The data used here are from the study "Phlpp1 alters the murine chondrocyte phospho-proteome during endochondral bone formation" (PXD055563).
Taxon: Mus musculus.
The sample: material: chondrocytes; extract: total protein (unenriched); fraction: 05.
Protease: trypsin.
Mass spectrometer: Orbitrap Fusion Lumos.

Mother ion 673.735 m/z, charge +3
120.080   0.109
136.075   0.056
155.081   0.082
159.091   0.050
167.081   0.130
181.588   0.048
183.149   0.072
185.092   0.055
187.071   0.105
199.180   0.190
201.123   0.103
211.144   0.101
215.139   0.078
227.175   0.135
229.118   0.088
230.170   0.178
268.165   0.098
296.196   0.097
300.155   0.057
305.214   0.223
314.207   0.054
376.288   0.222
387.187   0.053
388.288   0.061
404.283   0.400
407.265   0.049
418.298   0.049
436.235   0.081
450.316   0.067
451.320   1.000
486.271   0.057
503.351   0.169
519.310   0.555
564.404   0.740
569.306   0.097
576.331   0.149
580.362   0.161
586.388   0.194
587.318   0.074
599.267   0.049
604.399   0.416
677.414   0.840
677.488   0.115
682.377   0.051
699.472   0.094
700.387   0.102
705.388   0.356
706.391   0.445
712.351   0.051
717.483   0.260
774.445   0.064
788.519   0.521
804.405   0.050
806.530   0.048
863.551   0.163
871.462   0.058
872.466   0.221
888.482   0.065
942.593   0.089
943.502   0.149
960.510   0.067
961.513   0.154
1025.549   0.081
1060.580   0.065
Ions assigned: 451.320 y1 +K(tmtpro) | 564.404 y2 +L | 677.488 y3 +I | 806.530 y4 +E | 863.551 y5 +G | 227.175 b2 +IL | 314.207 b3 +S | 700.387 b7 | 788.519 y4-H2O | 296.196 b3-H2O | 682.377 b7-H2O | 1025.549 b10-H2O | 199.180 a2 | 300.155 ADI internal | 387.187 ISAD internal | 305.214 intact tag
Leading candidate: ILSISADIETIGEILK(tmtpro) - very high
Molecular formula: C85[13C]7H160N18[15N]2O29
Explained intensity: 33%
Bonds covered: 8 of 15
Protein: Heterogeneous nuclear ribonucleoprotein K (Hnrnpk, P61979)
Position in protein: 87-102
Neutral mass: 2018.183 Da
Order not shown by the fragments: I4-D7, I8-I11